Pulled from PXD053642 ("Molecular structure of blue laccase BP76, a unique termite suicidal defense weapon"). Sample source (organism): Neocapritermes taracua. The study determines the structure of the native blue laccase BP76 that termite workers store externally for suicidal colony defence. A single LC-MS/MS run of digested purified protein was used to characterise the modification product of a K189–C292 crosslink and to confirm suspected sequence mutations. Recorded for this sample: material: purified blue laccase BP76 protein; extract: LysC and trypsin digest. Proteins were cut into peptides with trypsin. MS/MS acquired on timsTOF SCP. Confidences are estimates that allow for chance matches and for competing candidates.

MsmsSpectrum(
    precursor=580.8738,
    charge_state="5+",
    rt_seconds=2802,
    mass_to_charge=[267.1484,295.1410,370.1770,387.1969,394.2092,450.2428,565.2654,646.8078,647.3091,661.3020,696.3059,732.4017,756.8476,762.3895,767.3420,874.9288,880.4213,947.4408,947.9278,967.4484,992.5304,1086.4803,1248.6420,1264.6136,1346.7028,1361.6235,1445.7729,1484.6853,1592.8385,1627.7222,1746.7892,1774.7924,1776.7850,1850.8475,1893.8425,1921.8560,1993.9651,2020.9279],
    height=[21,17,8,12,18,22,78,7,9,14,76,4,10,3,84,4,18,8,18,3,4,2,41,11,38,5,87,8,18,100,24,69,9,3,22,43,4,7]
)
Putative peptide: ASDLHHPFHLHGYDFFVIAMDQFR
Posterior probability: 90%
Runners-up: none in contention
Modified residues: none | Formula: C136H186N36O34S | Mass error: -11.2 ppm | Backbone bonds with an ion: 11 of 23 | Protein match: Laccase BP76 (A0A0S3AND7) | Measured neutral mass: 2899.333 Da | Order not fixed by the main ion series: A1-H6, P7-H11, G12-Y13, Q22-R24
Fragment matches:
| m/z | ion |
|---|---|
| 267.1484 | internal FF-CO |
| 295.1410 | internal FF |
| 394.2092 | internal FFV |
| 450.2428 | y(3) |
| 565.2654 | y(4) |
| 646.8078 | b(11)(2+) |
| 647.3091 | b(11)(2+) M+1 |
| 661.3020 | b(6) |
| 696.3059 | y(5) |
| 756.8476 | b(13)(2+) |
| 767.3420 | y(6) |
| 880.4213 | y(7) |
| 967.4484 | precursor(3+) |
| 1627.7222 | b(14) |
| 1746.7892 | a(15) |
| 1774.7924 | b(15) |
| 1921.8560 | b(16) |
| 2020.9279 | b(17) |